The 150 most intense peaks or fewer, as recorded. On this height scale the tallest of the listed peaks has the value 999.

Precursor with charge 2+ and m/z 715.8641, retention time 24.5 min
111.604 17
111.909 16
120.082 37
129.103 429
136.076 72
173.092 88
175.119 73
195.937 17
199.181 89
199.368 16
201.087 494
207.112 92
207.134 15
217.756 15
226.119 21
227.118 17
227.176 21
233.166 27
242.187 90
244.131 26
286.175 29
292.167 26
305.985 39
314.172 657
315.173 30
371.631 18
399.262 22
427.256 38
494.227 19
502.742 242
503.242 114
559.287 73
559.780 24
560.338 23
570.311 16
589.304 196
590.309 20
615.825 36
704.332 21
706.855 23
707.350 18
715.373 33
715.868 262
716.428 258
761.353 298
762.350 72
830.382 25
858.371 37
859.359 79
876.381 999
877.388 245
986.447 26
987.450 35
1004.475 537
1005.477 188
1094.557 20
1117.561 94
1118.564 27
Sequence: AELIKN(deam)GDNSVNR (confidence 99%)
Monoisotopic mass: 1429.7161 Da
Explained intensity: 80%
Cleavages seen: 8 of 12
Taxon: Clostridioides difficile
Precursor neutral mass: 1429.714 Da
Peak assignments: a2 (173.09) | y1 (175.12) | internal-LI-28 (199.18) | b2 (201.09) | internal-LI (227.18) | internal-IK (242.19) | internal-KN(deam) (244.13) | a3 (286.18) | b3 (314.17) | b3 13C (315.17) | a4 (399.26) | b4 (427.26) | y9-17(2+) (494.23) | y9(2+) (502.74) | y9(2+) 13C (503.24) | y10(2+) (559.29) | y5 (589.30) | y5 13C (590.31) | y11(2+) (615.83) | y6 (704.33) | precursor-18(2+) (706.86) | precursor(2+) (715.87) | y7 (761.35) | y7 13C (762.35) | y8-18 (858.37) | y8-17 (859.36) | y8 (876.38) | y8 13C (877.39) | y9-17 (987.45) | y9 (1004.48) | y9 13C (1005.48) | y10 (1117.56) | y10 13C (1118.56)

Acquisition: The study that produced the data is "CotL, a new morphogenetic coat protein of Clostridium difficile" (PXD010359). Sample origin: Clostridioides difficile 630. Experimental condition: strain: 630; material: spores; extract: total spore proteins, urea 8 M. The protease used was trypsin. MS2 spectra: HCD, acquired on Q Exactive HF.